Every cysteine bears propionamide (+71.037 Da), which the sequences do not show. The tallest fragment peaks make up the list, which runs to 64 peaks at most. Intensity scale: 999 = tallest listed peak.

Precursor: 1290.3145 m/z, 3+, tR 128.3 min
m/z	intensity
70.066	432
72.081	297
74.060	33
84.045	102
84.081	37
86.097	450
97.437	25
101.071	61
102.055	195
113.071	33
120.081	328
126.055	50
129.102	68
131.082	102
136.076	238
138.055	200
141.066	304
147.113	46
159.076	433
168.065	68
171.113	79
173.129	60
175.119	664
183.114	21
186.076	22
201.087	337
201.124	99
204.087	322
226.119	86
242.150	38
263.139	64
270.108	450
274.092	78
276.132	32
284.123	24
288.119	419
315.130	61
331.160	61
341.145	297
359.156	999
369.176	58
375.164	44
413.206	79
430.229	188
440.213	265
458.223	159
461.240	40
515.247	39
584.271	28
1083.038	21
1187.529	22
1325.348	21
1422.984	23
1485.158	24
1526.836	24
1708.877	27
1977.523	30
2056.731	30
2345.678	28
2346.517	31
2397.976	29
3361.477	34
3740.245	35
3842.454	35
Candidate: GTEAVGSTFLEAIPMSLPPDVEFNRPFLCILYDR 60%
Precursor neutral mass: 3867.922 Da
Ions assigned:
70.066	P immonium
72.081	V immonium
74.060	T immonium
84.045	E-H2O immonium
86.097	L/I immonium
102.055	E immonium
120.081	F immonium
131.082	a2
136.076	Y immonium
141.066	b2-H2O
159.076	b2
171.113	internal-AV
173.129	internal-SL-CO
175.119	y1
183.114	internal-SL-H2O
201.087	internal-EA
201.124	internal-SL
270.108	b3-H2O
288.119	b3
331.160	a4
341.145	b4-H2O
359.156	b4
430.229	a5
440.213	b5-H2O
458.223	b5
461.240	internal-FLEA
515.247	b6
584.271	b7-H2O
1083.038	y17++
1708.877	b31++

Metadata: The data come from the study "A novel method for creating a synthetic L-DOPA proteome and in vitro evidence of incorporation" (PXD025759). The sample was obtained from Homo sapiens. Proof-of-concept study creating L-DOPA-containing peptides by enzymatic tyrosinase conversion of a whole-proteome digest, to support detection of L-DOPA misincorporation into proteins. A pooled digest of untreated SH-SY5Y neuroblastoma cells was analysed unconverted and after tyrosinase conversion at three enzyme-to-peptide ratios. Experimental condition: strain: SH-SY5Y; material: cell lysate tryptic digest (pooled, untreated cells); treatment: none (unconverted control digest); dose: none. Digestion of the proteins employed trypsin. Instrument used: Q Exactive.